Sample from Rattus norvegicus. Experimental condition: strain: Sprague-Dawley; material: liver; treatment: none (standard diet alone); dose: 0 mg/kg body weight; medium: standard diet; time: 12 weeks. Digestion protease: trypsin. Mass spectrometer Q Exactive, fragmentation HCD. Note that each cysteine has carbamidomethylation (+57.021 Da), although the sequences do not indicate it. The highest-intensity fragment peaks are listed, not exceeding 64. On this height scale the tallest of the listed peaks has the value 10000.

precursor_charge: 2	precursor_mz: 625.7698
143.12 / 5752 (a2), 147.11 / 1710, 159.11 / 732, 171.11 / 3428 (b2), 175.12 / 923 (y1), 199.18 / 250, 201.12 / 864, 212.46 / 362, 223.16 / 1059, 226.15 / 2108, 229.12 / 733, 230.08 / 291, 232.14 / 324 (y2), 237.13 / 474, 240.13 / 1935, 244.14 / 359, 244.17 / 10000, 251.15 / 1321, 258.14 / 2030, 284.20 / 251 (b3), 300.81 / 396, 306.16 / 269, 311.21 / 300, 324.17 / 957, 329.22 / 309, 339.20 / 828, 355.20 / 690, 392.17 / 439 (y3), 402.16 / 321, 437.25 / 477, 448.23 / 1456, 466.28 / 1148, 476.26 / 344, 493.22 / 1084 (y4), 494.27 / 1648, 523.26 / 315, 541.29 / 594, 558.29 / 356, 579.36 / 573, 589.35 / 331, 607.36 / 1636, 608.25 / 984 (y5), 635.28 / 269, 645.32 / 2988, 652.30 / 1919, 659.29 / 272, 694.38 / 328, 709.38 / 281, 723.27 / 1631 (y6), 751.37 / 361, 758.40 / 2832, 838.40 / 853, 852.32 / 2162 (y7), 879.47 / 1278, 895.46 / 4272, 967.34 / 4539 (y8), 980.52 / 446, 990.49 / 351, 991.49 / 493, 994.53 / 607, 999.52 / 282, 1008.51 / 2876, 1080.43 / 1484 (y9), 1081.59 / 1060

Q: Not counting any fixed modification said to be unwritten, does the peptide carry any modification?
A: Negative.

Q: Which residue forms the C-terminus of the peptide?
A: Arginine [R].

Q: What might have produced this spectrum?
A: GLLDEDDTCGR [99%]
Another precursor seems to contribute: GISVHISNAEPK (2+), giving y1 (147.11), y2 (244.17), b3 (258.14), b5 (494.27), y5 (558.29), b6 (607.36), y6 (645.32), y7 (758.40), b9 (879.47), y8 (895.46), b10 (1008.51)